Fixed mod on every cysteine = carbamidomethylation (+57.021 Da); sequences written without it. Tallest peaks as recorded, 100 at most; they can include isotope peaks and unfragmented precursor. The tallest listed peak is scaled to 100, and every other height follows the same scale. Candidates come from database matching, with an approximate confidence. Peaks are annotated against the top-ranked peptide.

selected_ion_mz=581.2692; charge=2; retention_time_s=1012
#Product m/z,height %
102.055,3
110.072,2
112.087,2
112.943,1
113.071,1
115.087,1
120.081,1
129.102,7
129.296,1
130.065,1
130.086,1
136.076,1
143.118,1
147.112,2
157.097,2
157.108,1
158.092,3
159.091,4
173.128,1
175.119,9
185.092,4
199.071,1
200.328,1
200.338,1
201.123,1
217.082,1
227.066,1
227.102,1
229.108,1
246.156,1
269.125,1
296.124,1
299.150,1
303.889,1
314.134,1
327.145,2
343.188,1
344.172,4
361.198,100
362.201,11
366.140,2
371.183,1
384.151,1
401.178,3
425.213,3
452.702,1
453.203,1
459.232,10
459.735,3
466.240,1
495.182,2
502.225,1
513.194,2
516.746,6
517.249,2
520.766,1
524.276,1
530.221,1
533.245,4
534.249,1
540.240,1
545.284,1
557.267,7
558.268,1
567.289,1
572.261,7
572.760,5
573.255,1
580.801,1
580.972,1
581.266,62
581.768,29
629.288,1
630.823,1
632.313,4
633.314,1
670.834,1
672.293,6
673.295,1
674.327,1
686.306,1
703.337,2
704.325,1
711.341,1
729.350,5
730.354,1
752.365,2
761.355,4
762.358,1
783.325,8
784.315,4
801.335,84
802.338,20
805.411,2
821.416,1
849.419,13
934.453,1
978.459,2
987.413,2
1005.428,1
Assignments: y1 (175.119) | y2 (361.198) | y4 (533.245) | y5 (632.313) | y6 (761.355) | y7 2+ (459.232) | y8 2+ (516.746) | b3 (401.178) | b4 (530.221) | b5 (629.288) | b6 (686.306) | b7 (801.335) | b8 (987.413) | y1-H2O (157.108) | y1-NH3 (158.092) | y2-H2O (343.188) | y2-NH3 (344.172) | b2-H2O (227.066) | b3-NH3 (384.151) | b4-NH3 (513.194) | b7-H2O (783.325) | b7-NH3 (784.315) | a1 (102.055) | a2 (217.082) | a4 (502.225) | parent-H2O 2+ (572.261) | parent 2+ (581.266) | int VG-CO (129.102) | int VG (157.097) | imm R-NH3 (112.087) | imm W (159.091) | y2 M+1 (362.201) | y7 2+ M+1 (459.735) | y8 2+ M+1 (517.249) | y4 M+1 (534.249) | parent-H2O 2+ M+1 (572.760) | parent 2+ M+1 (581.768) | y5 M+1 (633.314) | y6 M+1 (762.358) | b7 M+1 (802.338)
First choice: EN[Deamidated]REVGDWR, 99%
Modifications: deamidation on N2
Chemical formula: C48H72N16O18
Matched intensity: 82%
Bond coverage: 8 of 8
Organism: Homo sapiens

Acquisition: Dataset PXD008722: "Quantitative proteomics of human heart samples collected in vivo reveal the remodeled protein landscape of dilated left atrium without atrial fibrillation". Taxon: Homo sapiens. The proteins underwent trypsin digestion. The fragmentation method was HCD, and the measurements were made on Q Exactive.